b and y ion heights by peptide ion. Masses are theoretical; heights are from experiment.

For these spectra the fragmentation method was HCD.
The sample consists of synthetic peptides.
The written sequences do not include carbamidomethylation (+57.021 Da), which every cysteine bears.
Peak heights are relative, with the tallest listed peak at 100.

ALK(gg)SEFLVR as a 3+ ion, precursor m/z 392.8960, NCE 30
<peaks>
175.119 (50) = y1
185.128 (19) = b2
194.139 (6) = y3++
274.187 (79) = y2
387.271 (100) = y3
427.266 (14) = b3
496.780 (9) = y7++
514.298 (4) = b4
534.340 (91) = y4
643.341 (8) = b5
663.382 (24) = y5
750.414 (50) = y6
790.409 (5) = b6
</peaks>

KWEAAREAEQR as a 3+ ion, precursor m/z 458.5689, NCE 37
<peaks>
158.094 (5) = b2++
175.119 (40) = y1
303.178 (2) = y2
394.704 (5) = y6++
430.223 (10) = y7++
465.741 (53) = y8++
503.257 (5) = y4
530.263 (87) = y9++
586.298 (8) = b5
623.302 (100) = y10++
632.300 (3) = y5
788.401 (6) = y6
859.438 (5) = y7
930.475 (7) = y8
1059.518 (4) = y9
</peaks>

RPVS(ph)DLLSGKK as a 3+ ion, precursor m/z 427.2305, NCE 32
<peaks>
147.113 (21) = y1
210.134 (7) = y4++
254.161 (16) = b2
266.676 (8) = y5++
275.208 (9) = y2
332.229 (14) = y3
353.230 (2) = b3
419.261 (100) = y4
520.228 (5) = b4
532.345 (35) = y5
635.255 (12) = b5
645.429 (2) = y6
748.339 (9) = b6
</peaks>

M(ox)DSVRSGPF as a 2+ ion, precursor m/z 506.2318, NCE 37
<peaks>
166.086 (7) = y1
263.070 (38) = b2
263.139 (72) = y2
303.139 (3) = b5++
320.160 (8) = y3
350.102 (6) = b3
375.166 (4) = b7++
407.193 (4) = y4
563.294 (60) = y5
605.271 (4) = b5
662.362 (68) = y6
749.394 (100) = y7
864.421 (63) = y8
</peaks>

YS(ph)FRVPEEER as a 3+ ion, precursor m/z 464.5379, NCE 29
<peaks>
175.119 (29) = y1
304.162 (59) = y2
317.623 (19) = b4++
330.153 (39) = y5++
331.069 (7) = b2
367.157 (3) = b5++
433.204 (38) = y3
457.738 (16) = y7++
531.272 (100) = y8++
562.247 (29) = y4
614.772 (20) = y9++
634.238 (6) = b4
659.299 (78) = y5
758.368 (25) = y6
</peaks>

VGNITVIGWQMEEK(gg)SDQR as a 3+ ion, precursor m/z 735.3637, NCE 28
<peaks>
157.097 (15) = b2
175.119 (17) = y1
271.140 (92) = b3
303.178 (47) = y2
384.224 (16) = b4
418.204 (11) = y3
485.272 (23) = b5
505.237 (37) = y4
584.340 (10) = b6
632.783 (11) = y9++
725.823 (28) = y10++
747.374 (48) = y5
754.333 (65) = y11++
810.875 (100) = y12++
860.410 (32) = y13++
876.417 (29) = y6
910.933 (90) = y14++
967.475 (18) = y15++
1005.460 (51) = y7
1053.008 (14) = y17++
1136.500 (55) = y8
1264.559 (27) = y9
1507.659 (22) = y11
1620.744 (9) = y12
</peaks>

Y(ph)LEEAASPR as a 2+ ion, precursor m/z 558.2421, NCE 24
<peaks>
175.119 (5) = y1
272.172 (39) = y2
357.121 (68) = b2
359.204 (66) = y3
380.185 (5) = y7++
430.241 (52) = y4
436.727 (5) = y8++
486.164 (15) = b3
501.278 (76) = y5
615.206 (20) = b4
630.321 (81) = y6
686.243 (17) = b5
757.280 (18) = b6
759.363 (100) = y7
844.312 (7) = b7
872.447 (5) = y8
</peaks>

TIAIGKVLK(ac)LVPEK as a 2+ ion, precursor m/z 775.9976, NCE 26
<peaks>
147.113 (5) = y1
215.139 (15) = b2
276.155 (2) = y2
286.176 (31) = b3
373.208 (100) = y3
399.260 (8) = b4
456.282 (1) = b5
472.277 (14) = y4
483.821 (4) = b9++
540.363 (4) = b10++
576.871 (8) = y10++
584.377 (3) = b6
585.361 (5) = y5
633.413 (15) = y11++
668.932 (40) = y12++
683.445 (9) = b7
755.466 (9) = y6
796.529 (5) = b8
868.550 (10) = y7
966.635 (5) = b9
967.619 (14) = y8
1079.719 (13) = b10
1095.714 (8) = y9
1152.735 (30) = y10
1178.787 (55) = b11
1265.819 (8) = y11
1336.856 (11) = y12
1404.882 (1) = b13
</peaks>

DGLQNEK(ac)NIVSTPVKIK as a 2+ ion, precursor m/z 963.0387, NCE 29
<peaks>
147.113 (15) = y1
173.056 (3) = b2
260.197 (24) = y2
286.140 (43) = b3
388.292 (30) = y3
414.198 (30) = b4
528.241 (13) = b5
584.413 (100) = y5
657.284 (31) = b6
685.461 (26) = y6
756.443 (15) = y13++
772.493 (79) = y7
820.473 (19) = y14++
827.389 (13) = b7
871.561 (74) = y8
889.986 (4) = b16++
905.525 (16) = y16++
941.432 (5) = b8
984.645 (24) = y9
1054.516 (34) = b9
1098.688 (54) = y10
1153.585 (15) = b10
1268.794 (46) = y11
1397.836 (22) = y12
1511.879 (29) = y13
</peaks>

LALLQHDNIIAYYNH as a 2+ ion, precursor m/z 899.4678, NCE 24
<peaks>
156.077 (100) = y1
185.128 (19) = b2
270.120 (81) = y2
298.213 (63) = b3
411.297 (24) = b4
433.183 (74) = y3
509.788 (5) = b9++
539.355 (22) = b5
566.330 (7) = b10++
596.246 (64) = y4
601.848 (17) = b11++
630.294 (14) = y10++
667.283 (85) = y5
676.414 (28) = b6
683.380 (9) = b12++
694.323 (25) = y11++
750.865 (50) = y12++
764.912 (3) = b13++
780.367 (37) = y6
791.441 (21) = b7
807.407 (56) = y13++
821.933 (3) = b14++
842.926 (16) = y14++
893.452 (7) = y7
905.484 (20) = b8
1007.495 (20) = y8
1018.568 (54) = b9
1122.521 (31) = y9
1131.652 (65) = b10
1202.689 (53) = b11
1259.580 (63) = y10
1365.753 (49) = b12
1387.639 (18) = y11
1500.723 (7) = y12
1528.816 (28) = b13
1642.859 (34) = b14
</peaks>

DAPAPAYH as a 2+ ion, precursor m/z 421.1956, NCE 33
<peaks>
156.077 (69) = y1
187.071 (13) = b2
244.119 (24) = y4++
284.124 (5) = b3
319.140 (38) = y2
328.164 (42) = y6++
390.177 (10) = y3
487.230 (100) = y4
558.267 (20) = y5
655.320 (9) = y6
</peaks>